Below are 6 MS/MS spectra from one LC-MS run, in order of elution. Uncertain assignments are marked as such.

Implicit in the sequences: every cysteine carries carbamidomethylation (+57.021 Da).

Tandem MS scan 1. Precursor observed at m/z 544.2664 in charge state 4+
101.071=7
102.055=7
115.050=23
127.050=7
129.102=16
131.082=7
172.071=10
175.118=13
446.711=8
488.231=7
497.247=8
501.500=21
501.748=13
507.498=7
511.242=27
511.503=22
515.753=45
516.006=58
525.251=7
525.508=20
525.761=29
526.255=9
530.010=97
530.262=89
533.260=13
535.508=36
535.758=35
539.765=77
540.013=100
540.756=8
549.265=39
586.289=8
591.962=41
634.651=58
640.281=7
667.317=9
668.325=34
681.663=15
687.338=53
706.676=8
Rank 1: GGGTQKPIREEERESESER
Confidence: high
Also possible: none
Mass error: +0.2 ppm
Peak identities:
540.013: precursor-NH3(4+)
530.010: y18(4+)
530.262: y18(4+)+i
539.765: precursor-H2O(4+)
516.006: y17(4+)+i
634.651: y15(3+)
687.338: y17(3+)
515.753: y17(4+)
591.962: y14(3+)
549.265: y13(3+)
668.325: y16(3+)
115.050: b2
501.500: y16(4+)
175.118: y1
501.748: y16(4+)+i
172.071: b3
667.317: b18(3+)
446.711: y7(2+)
101.071: imm. Q
102.055: imm. E
640.281: y10(2+)

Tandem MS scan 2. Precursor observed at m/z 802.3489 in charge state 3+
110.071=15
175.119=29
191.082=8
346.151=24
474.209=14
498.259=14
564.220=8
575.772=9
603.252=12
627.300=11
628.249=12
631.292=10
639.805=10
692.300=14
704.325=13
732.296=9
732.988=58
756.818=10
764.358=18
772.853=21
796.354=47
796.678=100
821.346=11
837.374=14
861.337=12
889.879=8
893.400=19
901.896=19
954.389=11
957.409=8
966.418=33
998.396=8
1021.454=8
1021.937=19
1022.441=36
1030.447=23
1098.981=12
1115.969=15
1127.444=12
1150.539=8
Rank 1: [-17.0265]-QPHQEEEHEQKEEHEWHR
Confidence: very high
Also possible: none
Mass error: +1.3 ppm
Peak identities:
796.678: precursor-NH3(3+)
732.988: y16(3+)
1022.441: y7
966.418: y14(2+)
175.119: y1
346.151: b3
1030.447: y15(2+)
772.853: y11(2+)
901.896: y13(2+)
893.400: y6
1021.937: y15-NH3(2+)
764.358: y5
110.071: imm. H
1115.969: b17(2+)
474.209: b4
837.374: y12(2+)
498.259: y3
692.300: b11(2+)
704.325: y10(2+)
861.337: b7
1098.981: y16(2+)
1127.444: b9
628.249: b10(2+)
603.252: b5
954.389: b15(2+)
821.346: b13(2+)
627.300: y4
631.292: y9-NH3(2+)
639.805: y9(2+)
756.818: b12(2+)
732.296: b6
575.772: y8(2+)
191.082: b2-H2O
957.409: y14-H2O(2+)
1150.539: y8
564.220: b9(2+)
889.879: b14(2+)
998.396: b8

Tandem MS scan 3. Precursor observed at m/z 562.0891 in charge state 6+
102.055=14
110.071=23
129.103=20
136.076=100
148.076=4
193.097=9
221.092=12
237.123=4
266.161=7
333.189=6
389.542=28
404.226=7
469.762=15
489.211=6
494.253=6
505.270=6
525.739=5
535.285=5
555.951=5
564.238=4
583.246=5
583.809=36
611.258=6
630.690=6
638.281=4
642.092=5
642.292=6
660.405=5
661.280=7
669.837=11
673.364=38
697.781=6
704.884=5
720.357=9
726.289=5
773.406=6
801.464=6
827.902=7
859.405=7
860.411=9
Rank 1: YGPGYHDTDYGHGHGVGGTTGDPMHKPATAGTR
Confidence: high
Also possible: none
Mass error: +1.4 ppm
Peak identities:
136.076: imm. Y
673.364: y7
583.809: y11(2+)
389.542: y11(3+)
110.071: imm. H
469.762: y9(2+)
221.092: b2
669.837: y13(2+)
193.097: a2
720.357: y14(2+)
827.902: y17(2+)
266.161: internal HK
404.226: y4
494.253: internal PMHK
505.270: y5
333.189: y3
801.464: y8
535.285: y10(2+)

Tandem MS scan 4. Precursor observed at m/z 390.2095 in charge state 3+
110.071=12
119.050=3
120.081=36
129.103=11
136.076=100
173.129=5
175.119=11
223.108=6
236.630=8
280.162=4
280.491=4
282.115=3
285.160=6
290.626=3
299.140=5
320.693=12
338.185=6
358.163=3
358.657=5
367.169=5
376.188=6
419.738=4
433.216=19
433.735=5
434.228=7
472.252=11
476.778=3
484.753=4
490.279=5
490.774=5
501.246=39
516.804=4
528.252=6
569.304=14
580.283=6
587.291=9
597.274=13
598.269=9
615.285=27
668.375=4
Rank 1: SLRDPVYYR
Confidence: very high
Also possible: none
Mass error: +2.6 ppm
Peak identities:
136.076: imm. Y
501.246: y3
569.304: b5
175.119: y1
472.252: b4
236.630: b4(2+)
285.160: b5(2+)
338.185: y2
173.129: a2
484.753: y7(2+)
668.375: b6

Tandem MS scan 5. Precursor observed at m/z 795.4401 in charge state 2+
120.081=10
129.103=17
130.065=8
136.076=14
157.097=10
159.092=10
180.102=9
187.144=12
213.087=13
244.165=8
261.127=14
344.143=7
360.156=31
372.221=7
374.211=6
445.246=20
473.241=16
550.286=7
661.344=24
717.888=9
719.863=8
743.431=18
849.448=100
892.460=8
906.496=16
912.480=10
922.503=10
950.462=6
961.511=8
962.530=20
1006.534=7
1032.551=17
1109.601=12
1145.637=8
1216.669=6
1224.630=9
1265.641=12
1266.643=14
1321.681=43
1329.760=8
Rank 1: IM[+15.9949]LAIADGLGSFPIR
Confidence: high
Also possible: none
Mass error: +0.6 ppm
Peak identities:
445.246: b4
1032.551: y10
261.127: b2
120.081: imm. F
961.511: y9
1329.760: y13
1145.637: y11
374.211: b3
1216.669: y12

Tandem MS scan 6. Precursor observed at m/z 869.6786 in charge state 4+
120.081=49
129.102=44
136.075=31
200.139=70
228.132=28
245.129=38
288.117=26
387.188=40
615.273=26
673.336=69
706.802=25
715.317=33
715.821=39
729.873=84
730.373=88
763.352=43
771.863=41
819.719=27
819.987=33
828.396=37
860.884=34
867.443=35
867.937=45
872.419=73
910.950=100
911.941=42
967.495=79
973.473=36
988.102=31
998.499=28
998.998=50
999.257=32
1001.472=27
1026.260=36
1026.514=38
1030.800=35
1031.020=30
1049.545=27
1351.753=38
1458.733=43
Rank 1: GKRQQEEENEGGSILSGFAPEFLEHAFVVDR
Confidence: low
Also possible: none
Peak identities:
910.950: y16(2+)
730.373: y12(2+)+i
729.873: y12(2+)
967.495: y17(2+)
673.336: b19(3+)
120.081: imm. F
867.937: y15(2+)+i
1458.733: y12
763.352: b14-NH3(2+)
771.863: b14(2+)
715.821: b13(2+)+i
828.396: b15(2+)
867.443: y15(2+)
715.317: b13(2+)
706.802: b13-NH3(2+)

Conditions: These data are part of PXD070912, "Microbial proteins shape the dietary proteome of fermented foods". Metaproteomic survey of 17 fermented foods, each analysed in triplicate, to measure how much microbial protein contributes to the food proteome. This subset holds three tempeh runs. Sample details: material: tempeh; extract: SDS lysate, S-Trap tryptic peptides. The protease used was trypsin. The fragmentation method was HCD, and the measurements were made on Orbitrap Exploris 480.